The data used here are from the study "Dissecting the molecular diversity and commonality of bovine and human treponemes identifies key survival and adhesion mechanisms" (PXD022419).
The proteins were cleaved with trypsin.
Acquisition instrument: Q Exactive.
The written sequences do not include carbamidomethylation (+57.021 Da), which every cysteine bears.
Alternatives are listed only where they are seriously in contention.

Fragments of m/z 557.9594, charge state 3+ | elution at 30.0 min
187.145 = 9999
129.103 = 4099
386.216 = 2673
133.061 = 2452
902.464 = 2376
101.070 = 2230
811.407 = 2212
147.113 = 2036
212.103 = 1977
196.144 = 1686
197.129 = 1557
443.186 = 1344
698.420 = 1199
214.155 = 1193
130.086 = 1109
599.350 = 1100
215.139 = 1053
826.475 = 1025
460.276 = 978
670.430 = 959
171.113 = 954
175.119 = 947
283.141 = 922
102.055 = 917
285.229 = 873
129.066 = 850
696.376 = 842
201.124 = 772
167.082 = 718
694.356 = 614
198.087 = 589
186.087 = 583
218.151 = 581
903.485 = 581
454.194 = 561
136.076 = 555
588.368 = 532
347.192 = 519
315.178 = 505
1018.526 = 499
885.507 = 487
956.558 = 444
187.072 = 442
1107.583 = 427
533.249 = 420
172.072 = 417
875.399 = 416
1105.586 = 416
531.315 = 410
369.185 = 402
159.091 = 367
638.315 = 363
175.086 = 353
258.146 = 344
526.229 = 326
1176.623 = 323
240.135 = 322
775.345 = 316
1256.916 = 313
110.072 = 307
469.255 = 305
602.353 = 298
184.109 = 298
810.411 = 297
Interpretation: IGNPNASDSEVKEIAK - highly likely
Modified residues: none; Chemical formula: C70H118N20O27; Precursor mass error: +5.3 ppm; Intensity explained: 22%; Cleavages seen: 9 of 15
Assignments:
imm. E	102.055
y1-H2O	129.103
y1-NH3	130.086
y1	147.113
b2	171.113
y2-NH3	201.124
y2	218.151
y4	460.276
y5	588.368
y13++	694.356
y8-H2O	885.507
y9	1018.526
y10	1105.586
y11	1176.623